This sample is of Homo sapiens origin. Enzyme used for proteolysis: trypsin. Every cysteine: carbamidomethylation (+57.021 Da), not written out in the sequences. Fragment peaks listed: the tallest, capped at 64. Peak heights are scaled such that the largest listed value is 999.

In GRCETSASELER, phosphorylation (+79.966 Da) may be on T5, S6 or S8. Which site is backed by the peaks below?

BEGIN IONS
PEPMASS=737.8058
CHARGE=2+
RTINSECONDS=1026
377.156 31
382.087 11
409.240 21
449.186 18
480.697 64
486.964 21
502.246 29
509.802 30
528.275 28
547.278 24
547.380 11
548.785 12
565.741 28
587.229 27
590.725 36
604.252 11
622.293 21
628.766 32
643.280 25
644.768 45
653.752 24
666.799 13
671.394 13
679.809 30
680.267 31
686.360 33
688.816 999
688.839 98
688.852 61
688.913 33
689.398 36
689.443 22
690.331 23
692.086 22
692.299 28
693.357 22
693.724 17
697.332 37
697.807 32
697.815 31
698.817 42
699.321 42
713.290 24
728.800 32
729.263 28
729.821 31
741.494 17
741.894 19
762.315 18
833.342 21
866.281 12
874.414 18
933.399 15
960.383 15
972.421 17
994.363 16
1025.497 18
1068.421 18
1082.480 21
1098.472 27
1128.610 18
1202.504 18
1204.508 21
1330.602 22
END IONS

Evidence: y5 at 713.290 and b7 at 762.315. Fits S8. Does not fit S6. The signal assigned to b5 at 604.252, y5 at 713.290 and b7 at 762.315 is compatible with S8 and not with T5. The modification sits at S8, so the peptide is GRCETSAS[Phospho]ELER.

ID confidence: 98%
Annotated peaks:
| m/z | ion |
|---|---|
| 480.697 | b9-H3PO4^2 |
| 502.246 | y9-H3PO4^2 |
| 528.275 | y4-H2O |
| 587.229 | b5-NH3 |
| 604.252 | b5 |
| 686.360 | y6-H3PO4 |
| 688.816 | precursor-H3PO4^2 |
| 713.290 | y5 |
| 728.800 | precursor-H2O^2 |
| 762.315 | b7 |
| 874.414 | y8-H3PO4 |
| 960.383 | b9-H3PO4 |
| 972.421 | y8 |
| 1202.504 | b11-H3PO4 |